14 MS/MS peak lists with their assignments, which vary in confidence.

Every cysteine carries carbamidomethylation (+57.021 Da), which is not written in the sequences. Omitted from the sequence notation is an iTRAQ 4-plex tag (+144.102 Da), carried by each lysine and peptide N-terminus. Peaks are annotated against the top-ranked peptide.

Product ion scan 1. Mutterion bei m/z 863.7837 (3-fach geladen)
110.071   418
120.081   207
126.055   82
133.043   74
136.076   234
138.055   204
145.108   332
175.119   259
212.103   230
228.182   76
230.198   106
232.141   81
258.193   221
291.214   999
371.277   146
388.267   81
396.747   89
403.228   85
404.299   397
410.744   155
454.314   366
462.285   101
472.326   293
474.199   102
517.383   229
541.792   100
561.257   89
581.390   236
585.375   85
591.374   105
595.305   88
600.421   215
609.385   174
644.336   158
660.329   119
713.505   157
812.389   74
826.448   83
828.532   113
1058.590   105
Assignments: 110.07 = Imm-H, 120.08 = Imm-F, 145.11 = intact tag, 230.20 = a1, 258.19 = b1, 291.21 = y1, 644.34 = b5, 826.45 = b7-H2O
Proposed sequence: LAAEDVTFIGPDTHAIQAMGDK isolated at M+1
Confidence: 45%
Other possibilities: anything else (55%)

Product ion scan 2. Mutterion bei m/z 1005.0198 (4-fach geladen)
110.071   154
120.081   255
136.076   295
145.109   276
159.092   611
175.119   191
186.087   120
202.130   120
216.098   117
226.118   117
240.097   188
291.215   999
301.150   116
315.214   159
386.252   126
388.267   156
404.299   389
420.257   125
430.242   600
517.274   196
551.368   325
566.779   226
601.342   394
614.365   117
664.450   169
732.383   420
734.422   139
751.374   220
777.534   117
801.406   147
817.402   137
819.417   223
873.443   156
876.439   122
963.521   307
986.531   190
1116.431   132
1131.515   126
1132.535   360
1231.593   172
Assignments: 110.07 = Imm-H, 145.11 = intact tag, 159.09 = Imm-W, 186.09 = internal GQ, 216.10 = internal QS, 291.22 = y1, 301.15 = internal SNV, 386.25 = b2, 420.26 = y2, 601.34 = b4, 732.38 = b5, 734.42 = y5, 801.41 = y12^2+, 819.42 = b6, 876.44 = b7, 963.52 = y7
Proposed sequence: LQSQMSGQQLVEQSNVVLSTLWESHVTQSQVEK isolated at M+1
Confidence: 75%
Other possibilities: LQSQMSGQQLVEQSN[Deamidated]VVLSTLWESHVTQSQVEK (15%); anything else (10%)
Deamidation and a 13C precursor both add about 1 Da.
Taxon: Mus musculus

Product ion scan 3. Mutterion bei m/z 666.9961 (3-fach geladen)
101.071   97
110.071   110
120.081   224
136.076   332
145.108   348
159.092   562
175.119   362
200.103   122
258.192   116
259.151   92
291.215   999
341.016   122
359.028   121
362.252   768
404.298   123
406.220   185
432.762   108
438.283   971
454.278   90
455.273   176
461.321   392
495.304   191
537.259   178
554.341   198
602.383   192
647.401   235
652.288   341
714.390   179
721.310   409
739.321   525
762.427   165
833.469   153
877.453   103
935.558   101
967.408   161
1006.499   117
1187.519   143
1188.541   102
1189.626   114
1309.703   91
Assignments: 101.07 = Imm-Q, 120.08 = Imm-F, 145.11 = intact tag, 159.09 = Imm-W, 200.10 = internal AQ, 259.15 = b1, 291.22 = y1, 362.25 = y2, 406.22 = b2, 461.32 = y3, 537.26 = b3, 647.40 = y4, 652.29 = b4, 721.31 = b5-H2O, 739.32 = b5, 762.43 = y5, 833.47 = y6, 967.41 = b7
Proposed sequence: NFMN[Deamidated]SPMAQADWVAK
Confidence: 99%
Other possibilities: none
Modified residues: deamidation on N4; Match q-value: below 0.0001; Taxon: Mus musculus; Order not shown by the fragments: P6-M7, A8-Q9

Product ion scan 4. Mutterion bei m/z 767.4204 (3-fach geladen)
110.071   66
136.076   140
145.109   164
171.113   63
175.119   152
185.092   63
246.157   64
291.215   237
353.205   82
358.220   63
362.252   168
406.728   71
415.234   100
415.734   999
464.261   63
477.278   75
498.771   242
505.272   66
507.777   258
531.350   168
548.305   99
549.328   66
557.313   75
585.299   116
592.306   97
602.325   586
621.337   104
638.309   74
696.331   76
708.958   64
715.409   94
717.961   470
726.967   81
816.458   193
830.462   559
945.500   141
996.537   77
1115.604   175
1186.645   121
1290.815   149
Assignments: 145.11 = intact tag, 171.11 = internal VA, 175.12 = y1, 185.09 = internal PS, 358.22 = b4^2+, 406.73 = b5-H2O^2+, 415.73 = b5^2+, 464.26 = b6^2+, 498.77 = b7-H2O^2+, 505.27 = y5, 507.78 = b7^2+, 531.35 = b2, 548.31 = b8-H2O^2+, 557.31 = b8^2+, 585.30 = y6-NH3, 602.33 = y6, 621.34 = b10^2+, 715.41 = y7, 816.46 = y8, 830.46 = b5, 945.50 = y9, 996.54 = b7-H2O, 1115.60 = y11, 1186.65 = y12
Proposed sequence: KNPSDPSVAGLETIPTATGR isolated at M+1
Confidence: 99%
Other possibilities: none
Modified residues: only the fixed ones; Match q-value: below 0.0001; Taxon: Mus musculus; Order not shown by the fragments: K1-N2, P3-S4, T16-G19

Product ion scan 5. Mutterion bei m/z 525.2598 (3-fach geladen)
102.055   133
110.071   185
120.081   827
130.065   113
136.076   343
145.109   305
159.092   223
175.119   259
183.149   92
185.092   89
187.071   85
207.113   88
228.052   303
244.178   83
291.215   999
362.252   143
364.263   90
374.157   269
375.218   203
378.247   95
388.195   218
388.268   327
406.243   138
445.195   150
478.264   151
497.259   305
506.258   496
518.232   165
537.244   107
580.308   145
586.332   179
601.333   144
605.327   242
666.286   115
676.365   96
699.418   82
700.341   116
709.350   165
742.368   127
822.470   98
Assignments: 102.06 = Imm-E, 120.08 = Imm-F, 136.08 = Imm-Y, 145.11 = intact tag, 175.12 = y1, 518.23 = b4, 580.31 = y4, 700.34 = b6-H2O, 709.35 = y5
Proposed sequence: N[Deamidated]NSGLSFEELYR
Confidence: 30%
Other possibilities: NN[Deamidated]SGLSFEELYR (25%); anything else (45%)
The doubt is over which residue is modified.

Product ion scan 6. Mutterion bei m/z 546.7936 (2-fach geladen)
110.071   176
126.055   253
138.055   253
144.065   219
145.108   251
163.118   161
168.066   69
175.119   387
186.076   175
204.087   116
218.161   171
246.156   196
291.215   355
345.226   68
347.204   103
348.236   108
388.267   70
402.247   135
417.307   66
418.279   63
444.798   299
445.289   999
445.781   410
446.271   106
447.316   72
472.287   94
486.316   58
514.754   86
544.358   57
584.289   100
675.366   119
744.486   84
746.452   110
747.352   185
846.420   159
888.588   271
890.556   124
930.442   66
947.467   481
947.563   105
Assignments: 110.07 = Imm-H, 145.11 = intact tag, 175.12 = y1, 218.16 = a1, 246.16 = b1, 345.23 = b2, 584.29 = y5, 747.35 = y6, 846.42 = y7
Proposed sequence: TVYGNHTR isolated at M+1
Confidence: 98%
Other possibilities: none
Modified residues: only the fixed ones; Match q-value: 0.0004; Order not shown by the fragments: G4-T7

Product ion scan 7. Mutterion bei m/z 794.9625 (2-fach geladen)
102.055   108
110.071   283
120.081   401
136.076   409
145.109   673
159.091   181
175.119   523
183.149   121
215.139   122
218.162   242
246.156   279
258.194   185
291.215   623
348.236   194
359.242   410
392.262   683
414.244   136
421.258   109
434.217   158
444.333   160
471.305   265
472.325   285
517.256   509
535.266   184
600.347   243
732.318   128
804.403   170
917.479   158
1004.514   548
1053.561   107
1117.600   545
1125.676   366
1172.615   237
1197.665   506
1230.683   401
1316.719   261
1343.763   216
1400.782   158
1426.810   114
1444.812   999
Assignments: 120.08 = Imm-F, 145.11 = intact tag, 218.16 = a1, 246.16 = b1, 291.22 = y1, 359.24 = b2, 392.26 = y2, 444.33 = a3, 472.33 = b3, 804.40 = y5, 917.48 = y6, 1004.51 = y7, 1117.60 = y8, 1197.67 = b9, 1230.68 = y9, 1343.76 = y10
Proposed sequence: TLLLSIFQDTK with a sodium ion in place of a proton (+21.982 Da); the site is not settled
Confidence: 90%
Other possibilities: none
Taxon: Mus musculus

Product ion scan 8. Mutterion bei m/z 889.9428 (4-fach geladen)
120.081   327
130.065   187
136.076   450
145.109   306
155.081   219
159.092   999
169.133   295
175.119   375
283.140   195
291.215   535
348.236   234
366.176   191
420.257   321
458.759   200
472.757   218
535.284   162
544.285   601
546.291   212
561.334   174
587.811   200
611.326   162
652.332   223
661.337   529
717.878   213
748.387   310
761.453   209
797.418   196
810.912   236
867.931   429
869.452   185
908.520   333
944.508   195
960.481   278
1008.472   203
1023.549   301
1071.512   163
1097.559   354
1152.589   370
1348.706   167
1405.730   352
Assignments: 120.08 = Imm-F, 145.11 = intact tag, 155.08 = internal GP, 159.09 = Imm-W, 175.12 = y1, 472.76 = b7^2+, 546.29 = b8^2+, 561.33 = y5, 587.81 = b9-H2O^2+, 611.33 = b4, 652.33 = b10-H2O^2+, 661.34 = b10^2+, 717.88 = b11^2+, 748.39 = b5, 761.45 = y7, 810.91 = b13^2+, 867.93 = b14^2+, 908.52 = y8, 944.51 = b7, 1023.55 = y9, 1152.59 = y10, 1348.71 = y12, 1405.73 = y13
Proposed sequence: LHESHPVFTEIGENMWVGPVEDFTVTTAIR isolated at M+1
Confidence: 85%
Other possibilities: LHESHPVFTEIGEN[Deamidated]MWVGPVEDFTVTTAIR (15%)
Deamidation and a 13C precursor both add about 1 Da.
Modified residues: only the fixed ones; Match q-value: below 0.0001; Taxon: Mus musculus; Order not shown by the fragments: L1-S4, P6-V7, T9-E10, G12-E13, M15-V17, P19-V20, T24-V25, T26-I29

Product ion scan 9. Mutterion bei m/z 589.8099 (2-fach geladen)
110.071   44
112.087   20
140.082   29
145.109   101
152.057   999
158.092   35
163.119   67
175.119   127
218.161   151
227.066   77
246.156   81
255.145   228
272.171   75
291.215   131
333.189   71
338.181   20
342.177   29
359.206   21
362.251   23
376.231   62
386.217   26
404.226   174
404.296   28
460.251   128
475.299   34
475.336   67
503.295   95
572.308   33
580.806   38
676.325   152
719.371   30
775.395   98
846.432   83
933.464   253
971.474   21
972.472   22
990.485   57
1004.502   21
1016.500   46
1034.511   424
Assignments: 112.09 = Imm-R-NH3, 145.11 = intact tag, 158.09 = y1-NH3, 175.12 = y1, 218.16 = a1, 246.16 = b1, 255.15 = y2-NH3, 272.17 = y2, 333.19 = b2, 342.18 = y3-NH3, 359.21 = y3, 376.23 = a3, 386.22 = b3-H2O, 404.23 = b3, 460.25 = y4, 475.30 = a4, 503.30 = b4, 580.81 = precursor-H2O^2+, 676.33 = y6, 719.37 = b6, 775.40 = y7, 846.43 = y8, 933.46 = y9, 1004.50 = b9
Proposed sequence: TSAVSETSPR
Confidence: 99%
Other possibilities: none
Modified residues: only the fixed ones; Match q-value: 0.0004; Taxon: Mus musculus; Order not shown by the fragments: S5-E6

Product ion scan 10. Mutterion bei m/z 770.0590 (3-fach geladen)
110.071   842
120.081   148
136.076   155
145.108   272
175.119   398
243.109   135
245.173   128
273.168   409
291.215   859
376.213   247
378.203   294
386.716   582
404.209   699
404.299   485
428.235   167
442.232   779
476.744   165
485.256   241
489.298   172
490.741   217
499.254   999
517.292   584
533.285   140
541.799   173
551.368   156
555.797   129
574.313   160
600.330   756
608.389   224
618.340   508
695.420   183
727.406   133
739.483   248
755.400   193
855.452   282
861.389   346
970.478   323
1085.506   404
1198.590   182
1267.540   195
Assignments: 110.07 = Imm-H, 120.08 = Imm-F, 145.11 = intact tag, 243.11 = internal QN, 245.17 = a2, 273.17 = b2, 291.22 = y1, 376.21 = a3, 378.20 = b6^2+, 404.21 = b3, 404.30 = y2, 442.23 = b7^2+, 489.30 = a4, 490.74 = b8-NH3^2+, 499.25 = b8^2+, 517.29 = b4, 551.37 = y3, 555.80 = b9^2+, 600.33 = b5-H2O, 608.39 = y4, 618.34 = b5, 695.42 = y5, 727.41 = a6, 755.40 = b6, 855.45 = y6, 970.48 = y7, 1085.51 = y8, 1198.59 = y9
Proposed sequence: GAMITHQNIIN[Deamidated]DCSGFIK
Confidence: 99%
Other possibilities: none
Modified residues: deamidation on N11; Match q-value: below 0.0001; Taxon: Mus musculus; Order not shown by the fragments: G1-A2

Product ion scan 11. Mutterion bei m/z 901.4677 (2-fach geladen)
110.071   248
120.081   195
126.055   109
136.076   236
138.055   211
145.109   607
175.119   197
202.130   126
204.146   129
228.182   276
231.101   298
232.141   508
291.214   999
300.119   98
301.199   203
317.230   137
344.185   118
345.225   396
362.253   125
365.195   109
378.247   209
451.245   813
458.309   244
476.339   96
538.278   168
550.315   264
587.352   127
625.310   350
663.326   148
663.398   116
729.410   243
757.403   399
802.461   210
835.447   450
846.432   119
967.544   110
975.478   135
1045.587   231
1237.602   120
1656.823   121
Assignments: 136.08 = Imm-Y, 145.11 = intact tag, 204.15 = a1, 232.14 = b1, 291.21 = y1, 317.23 = a2, 345.23 = b2, 451.25 = y2, 458.31 = b3, 550.32 = y3, 587.35 = b4, 663.40 = y4, 846.43 = b7, 975.48 = b8
Proposed sequence: SILEGSDEYLVCK isolated at M+1
Confidence: 99%
Other possibilities: none
Modified residues: only the fixed ones; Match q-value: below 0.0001; Order not shown by the fragments: G5-D7

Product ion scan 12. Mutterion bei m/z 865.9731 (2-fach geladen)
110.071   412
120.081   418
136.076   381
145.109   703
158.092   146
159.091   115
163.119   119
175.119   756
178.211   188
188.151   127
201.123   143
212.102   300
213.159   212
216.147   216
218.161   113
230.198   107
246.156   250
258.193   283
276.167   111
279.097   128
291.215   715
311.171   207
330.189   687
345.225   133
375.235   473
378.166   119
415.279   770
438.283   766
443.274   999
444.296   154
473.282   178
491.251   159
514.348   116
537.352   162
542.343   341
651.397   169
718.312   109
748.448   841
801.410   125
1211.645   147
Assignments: 120.08 = Imm-F, 136.08 = Imm-Y, 145.11 = intact tag, 188.15 = a1, 212.10 = internal PN, 213.16 = internal LV, 216.15 = b1, 279.10 = internal YD, 291.22 = y1, 311.17 = internal PNV, 330.19 = b2, 415.28 = a3, 438.28 = y2, 443.27 = b3, 514.35 = a4, 537.35 = y3, 542.34 = b4, 651.40 = y4, 748.45 = y5
Proposed sequence: ANLVYYDPNVFK
Confidence: 99%
Other possibilities: none
Modified residues: only the fixed ones; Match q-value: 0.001; Taxon: Mus musculus; Order not shown by the fragments: Y5-D7

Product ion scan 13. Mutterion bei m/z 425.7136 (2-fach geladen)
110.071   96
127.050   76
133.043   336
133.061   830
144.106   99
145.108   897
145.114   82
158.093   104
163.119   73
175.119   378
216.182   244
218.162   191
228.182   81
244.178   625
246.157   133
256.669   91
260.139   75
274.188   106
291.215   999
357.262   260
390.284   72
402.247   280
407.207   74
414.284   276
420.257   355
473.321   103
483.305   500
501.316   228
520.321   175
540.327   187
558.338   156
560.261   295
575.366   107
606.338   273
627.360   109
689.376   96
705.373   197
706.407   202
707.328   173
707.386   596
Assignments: 133.04 = Imm-C(cam), 133.06 = y1, 145.11 = intact tag, 216.18 = a1, 244.18 = b1, 357.26 = b2, 414.28 = b3, 473.32 = a4, 483.31 = b4-H2O, 501.32 = b4, 540.33 = b5-H2O, 558.34 = b5
Proposed sequence: VIGSGCN
Confidence: 99%
Other possibilities: none
Modified residues: only the fixed ones; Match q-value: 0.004; Order not shown by the fragments: none

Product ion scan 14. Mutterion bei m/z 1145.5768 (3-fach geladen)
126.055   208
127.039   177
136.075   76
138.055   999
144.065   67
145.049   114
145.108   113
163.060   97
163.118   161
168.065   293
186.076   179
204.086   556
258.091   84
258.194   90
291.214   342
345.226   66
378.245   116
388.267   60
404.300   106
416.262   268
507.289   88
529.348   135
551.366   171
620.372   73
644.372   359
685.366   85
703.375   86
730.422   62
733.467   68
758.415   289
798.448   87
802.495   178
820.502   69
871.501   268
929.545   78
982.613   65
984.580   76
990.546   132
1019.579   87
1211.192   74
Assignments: 136.08 = Imm-Y, 145.11 = intact tag, 291.21 = y1, 378.25 = y2, 507.29 = y3, 620.37 = y4, 685.37 = b6-H2O, 703.38 = b6, 733.47 = y5, 798.45 = b7-H2O, 929.55 = b8, 990.55 = y7
Proposed sequence: SSPSLSILAGGQCNESVGYYVEPCIIESK isolated at M+2
Confidence: 85%
Other possibilities: anything else (15%)
Modified residues: only the fixed ones; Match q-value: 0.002; Taxon: Mus musculus; Order not shown by the fragments: S1-S6, A9-E22, P23-C24

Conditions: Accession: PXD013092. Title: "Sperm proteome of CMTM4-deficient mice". The sample derives from Mus musculus. Digestion protease: trypsin. Measured on Q Exactive.